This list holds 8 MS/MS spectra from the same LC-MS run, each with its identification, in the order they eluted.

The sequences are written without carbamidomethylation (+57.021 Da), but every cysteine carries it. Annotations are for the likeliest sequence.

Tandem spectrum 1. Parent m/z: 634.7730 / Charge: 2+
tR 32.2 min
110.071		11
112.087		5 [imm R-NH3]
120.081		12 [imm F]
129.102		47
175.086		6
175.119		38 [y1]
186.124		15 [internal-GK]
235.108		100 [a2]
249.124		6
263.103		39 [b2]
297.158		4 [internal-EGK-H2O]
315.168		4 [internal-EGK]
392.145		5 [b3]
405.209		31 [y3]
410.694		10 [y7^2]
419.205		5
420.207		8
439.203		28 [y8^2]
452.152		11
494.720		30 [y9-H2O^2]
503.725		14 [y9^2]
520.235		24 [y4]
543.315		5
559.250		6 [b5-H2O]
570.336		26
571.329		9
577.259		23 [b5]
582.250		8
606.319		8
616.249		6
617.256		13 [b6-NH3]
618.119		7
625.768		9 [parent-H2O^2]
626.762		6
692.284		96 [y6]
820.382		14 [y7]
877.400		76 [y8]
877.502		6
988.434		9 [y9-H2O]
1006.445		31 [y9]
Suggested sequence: DFEGKGDDTER
How sure: confident

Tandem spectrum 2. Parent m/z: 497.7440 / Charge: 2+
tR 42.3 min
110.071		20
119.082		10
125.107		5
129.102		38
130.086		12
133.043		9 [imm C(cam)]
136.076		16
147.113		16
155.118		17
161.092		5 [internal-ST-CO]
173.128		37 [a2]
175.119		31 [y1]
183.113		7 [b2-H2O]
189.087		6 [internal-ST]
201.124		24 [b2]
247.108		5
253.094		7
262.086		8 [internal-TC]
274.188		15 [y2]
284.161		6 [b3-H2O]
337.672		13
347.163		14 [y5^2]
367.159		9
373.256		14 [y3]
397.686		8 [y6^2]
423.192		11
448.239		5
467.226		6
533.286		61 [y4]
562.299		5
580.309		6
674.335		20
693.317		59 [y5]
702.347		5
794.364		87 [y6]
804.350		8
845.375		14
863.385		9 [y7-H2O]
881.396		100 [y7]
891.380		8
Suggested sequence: LSTCCVVR
How sure: confident

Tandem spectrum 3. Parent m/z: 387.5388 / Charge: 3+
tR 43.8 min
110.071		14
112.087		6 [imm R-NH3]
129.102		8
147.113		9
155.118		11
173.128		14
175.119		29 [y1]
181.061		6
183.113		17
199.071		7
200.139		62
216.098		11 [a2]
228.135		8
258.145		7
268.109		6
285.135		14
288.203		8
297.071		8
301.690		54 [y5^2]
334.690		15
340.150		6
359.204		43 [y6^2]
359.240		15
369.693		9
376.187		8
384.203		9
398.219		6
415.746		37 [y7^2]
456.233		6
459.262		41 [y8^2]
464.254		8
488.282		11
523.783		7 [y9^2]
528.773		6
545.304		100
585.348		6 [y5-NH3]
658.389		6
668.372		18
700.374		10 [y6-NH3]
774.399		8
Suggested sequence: NESLDSALRR
How sure: confident

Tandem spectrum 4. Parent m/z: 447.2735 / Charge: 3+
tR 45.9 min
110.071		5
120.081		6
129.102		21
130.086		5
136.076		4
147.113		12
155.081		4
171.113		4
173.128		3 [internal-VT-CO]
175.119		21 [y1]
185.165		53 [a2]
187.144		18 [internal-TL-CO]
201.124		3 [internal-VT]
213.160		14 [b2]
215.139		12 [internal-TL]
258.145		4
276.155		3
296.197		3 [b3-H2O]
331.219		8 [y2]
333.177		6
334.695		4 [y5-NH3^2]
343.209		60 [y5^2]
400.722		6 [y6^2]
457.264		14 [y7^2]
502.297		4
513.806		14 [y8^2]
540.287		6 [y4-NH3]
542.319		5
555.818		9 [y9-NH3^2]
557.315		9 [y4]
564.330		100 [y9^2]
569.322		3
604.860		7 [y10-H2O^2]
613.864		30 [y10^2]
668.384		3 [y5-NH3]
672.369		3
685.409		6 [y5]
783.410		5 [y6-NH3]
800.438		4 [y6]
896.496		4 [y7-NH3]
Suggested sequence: IVTLLDKPERR
How sure: confident

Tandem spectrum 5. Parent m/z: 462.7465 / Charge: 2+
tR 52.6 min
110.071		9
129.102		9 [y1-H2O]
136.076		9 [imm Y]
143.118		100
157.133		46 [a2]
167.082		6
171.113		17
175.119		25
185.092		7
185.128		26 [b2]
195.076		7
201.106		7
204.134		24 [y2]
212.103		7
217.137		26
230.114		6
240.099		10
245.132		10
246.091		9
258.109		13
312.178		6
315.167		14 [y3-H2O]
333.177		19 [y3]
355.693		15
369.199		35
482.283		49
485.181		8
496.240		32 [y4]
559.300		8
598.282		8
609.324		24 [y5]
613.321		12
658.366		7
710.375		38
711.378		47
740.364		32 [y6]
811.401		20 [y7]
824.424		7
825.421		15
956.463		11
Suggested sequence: LAMLYEGK
How sure: confident
Probable second peptide in the scan: GLQEMNPMLGHR (3+), giving 171.11 = b2, 175.12 = y1, 312.18 = y2, 369.20 = y3, 482.28 = y4, 613.32 = y5, 710.38 = y6, 824.42 = y7

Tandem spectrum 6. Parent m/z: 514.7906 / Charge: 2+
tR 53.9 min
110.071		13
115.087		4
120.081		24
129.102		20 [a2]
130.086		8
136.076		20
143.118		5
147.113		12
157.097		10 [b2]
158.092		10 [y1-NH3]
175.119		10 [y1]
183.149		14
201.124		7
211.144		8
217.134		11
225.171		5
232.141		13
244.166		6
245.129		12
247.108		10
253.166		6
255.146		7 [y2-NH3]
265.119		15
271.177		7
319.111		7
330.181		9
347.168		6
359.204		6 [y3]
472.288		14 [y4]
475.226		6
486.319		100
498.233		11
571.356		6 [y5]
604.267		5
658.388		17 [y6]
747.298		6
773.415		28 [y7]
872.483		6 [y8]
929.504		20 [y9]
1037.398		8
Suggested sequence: VGVDSVLSPR
How sure: confident

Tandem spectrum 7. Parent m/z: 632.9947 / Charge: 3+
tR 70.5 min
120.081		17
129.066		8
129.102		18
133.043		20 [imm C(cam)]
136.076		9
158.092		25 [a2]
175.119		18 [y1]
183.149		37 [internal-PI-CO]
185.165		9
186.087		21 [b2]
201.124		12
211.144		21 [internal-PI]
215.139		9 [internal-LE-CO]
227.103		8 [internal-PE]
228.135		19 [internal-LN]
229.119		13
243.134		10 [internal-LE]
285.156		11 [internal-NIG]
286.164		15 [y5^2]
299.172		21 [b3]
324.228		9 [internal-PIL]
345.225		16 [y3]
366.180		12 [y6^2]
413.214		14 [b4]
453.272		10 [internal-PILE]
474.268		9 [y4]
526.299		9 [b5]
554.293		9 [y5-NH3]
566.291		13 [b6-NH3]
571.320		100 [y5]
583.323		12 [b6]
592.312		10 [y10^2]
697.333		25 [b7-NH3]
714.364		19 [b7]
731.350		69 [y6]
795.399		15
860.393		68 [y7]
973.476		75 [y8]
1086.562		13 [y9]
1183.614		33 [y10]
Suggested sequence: NALNIGMPILECPEAVR
How sure: confident

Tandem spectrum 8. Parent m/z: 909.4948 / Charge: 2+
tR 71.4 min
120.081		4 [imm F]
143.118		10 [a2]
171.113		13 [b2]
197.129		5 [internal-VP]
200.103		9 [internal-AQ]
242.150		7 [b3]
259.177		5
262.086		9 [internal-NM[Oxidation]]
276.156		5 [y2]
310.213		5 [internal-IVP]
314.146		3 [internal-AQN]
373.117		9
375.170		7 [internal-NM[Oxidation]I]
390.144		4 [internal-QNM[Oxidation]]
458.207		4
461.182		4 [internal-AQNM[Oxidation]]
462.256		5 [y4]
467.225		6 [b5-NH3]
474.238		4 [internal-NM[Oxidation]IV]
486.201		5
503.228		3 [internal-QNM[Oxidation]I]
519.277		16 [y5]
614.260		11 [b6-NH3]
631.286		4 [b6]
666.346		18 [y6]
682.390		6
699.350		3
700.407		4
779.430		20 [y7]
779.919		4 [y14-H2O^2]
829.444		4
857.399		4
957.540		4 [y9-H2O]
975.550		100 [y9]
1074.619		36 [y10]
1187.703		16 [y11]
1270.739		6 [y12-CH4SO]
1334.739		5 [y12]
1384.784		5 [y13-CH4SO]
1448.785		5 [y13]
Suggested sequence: GLAQNM[Oxidation]IVPVLFGSVEK
How sure: confident

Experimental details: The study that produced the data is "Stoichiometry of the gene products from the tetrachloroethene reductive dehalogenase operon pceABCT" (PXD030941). The sample originates from Dehalobacter restrictus. Cleaved with trypsin. Spectra from Orbitrap Exploris 480, fragmentation method HCD.